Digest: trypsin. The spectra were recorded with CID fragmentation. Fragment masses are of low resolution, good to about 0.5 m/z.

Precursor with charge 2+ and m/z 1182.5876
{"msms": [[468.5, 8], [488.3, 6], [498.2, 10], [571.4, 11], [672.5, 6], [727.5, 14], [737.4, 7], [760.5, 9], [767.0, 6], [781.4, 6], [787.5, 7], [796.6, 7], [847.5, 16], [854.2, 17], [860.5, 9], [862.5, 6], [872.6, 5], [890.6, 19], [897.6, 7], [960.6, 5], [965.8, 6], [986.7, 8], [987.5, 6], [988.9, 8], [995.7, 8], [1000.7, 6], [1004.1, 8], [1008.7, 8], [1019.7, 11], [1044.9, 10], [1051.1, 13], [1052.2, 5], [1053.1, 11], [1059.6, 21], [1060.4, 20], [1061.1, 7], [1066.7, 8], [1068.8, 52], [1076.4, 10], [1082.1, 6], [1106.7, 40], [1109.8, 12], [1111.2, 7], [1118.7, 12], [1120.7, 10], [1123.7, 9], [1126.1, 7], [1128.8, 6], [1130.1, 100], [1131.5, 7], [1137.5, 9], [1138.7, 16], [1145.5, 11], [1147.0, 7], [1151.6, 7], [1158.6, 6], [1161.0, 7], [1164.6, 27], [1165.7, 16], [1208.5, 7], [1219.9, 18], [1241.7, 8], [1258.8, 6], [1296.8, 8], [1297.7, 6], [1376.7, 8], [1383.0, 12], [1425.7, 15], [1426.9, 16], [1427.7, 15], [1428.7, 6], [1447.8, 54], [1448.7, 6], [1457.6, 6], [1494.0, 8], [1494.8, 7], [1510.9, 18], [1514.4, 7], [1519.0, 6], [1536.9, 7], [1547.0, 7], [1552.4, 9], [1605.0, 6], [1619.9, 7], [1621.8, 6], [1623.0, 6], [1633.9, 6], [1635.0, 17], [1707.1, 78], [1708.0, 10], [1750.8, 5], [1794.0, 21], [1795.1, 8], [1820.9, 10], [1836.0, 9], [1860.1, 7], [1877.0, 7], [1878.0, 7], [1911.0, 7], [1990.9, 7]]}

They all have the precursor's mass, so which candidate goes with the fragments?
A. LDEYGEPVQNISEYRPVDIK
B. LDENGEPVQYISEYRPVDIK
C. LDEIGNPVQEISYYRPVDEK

B (LDENGEPVQYISEYRPVDIK). b and y ion matches: 16 for A, 21 for B and 8 for C.

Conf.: confident, 99%
Interpreted peaks:
y5: 571.4
y6: 727.5
b7-H2O: 737.4
y14²⁺: 854.2
y7-H2O: 872.6
y7: 890.6
y17²⁺: 1004.1
y8: 1019.7
y18²⁺: 1068.8
y9: 1106.7
b19²⁺: 1109.8
y19²⁺: 1126.1
b10: 1145.5
y10: 1219.9
b11-NH3: 1241.7
b11: 1258.8
y11: 1383.0
y12: 1510.9
b14-H2O: 1619.9
y14: 1707.1
y14 isotope: 1708.0
b15: 1794.0
b15 isotope: 1795.1
y15: 1836.0